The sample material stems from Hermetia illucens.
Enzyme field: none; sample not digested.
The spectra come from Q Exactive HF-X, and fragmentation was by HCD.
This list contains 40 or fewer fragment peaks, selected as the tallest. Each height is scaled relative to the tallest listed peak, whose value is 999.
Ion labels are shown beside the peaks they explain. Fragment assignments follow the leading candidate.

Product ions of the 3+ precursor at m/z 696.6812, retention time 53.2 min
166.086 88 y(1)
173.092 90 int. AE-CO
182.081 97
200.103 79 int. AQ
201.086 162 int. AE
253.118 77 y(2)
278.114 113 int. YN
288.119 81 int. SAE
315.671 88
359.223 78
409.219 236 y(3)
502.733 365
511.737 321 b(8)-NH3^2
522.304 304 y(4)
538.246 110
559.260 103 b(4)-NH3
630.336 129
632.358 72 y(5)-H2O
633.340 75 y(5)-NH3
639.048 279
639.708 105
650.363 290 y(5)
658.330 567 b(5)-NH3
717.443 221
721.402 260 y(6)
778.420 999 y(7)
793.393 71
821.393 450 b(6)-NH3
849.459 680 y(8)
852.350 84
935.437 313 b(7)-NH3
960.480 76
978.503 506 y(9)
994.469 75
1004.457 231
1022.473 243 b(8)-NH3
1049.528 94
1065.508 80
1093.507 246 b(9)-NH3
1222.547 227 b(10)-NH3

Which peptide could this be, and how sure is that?
QYRQVYNSAEAGAQIRSF
Conf.: 99%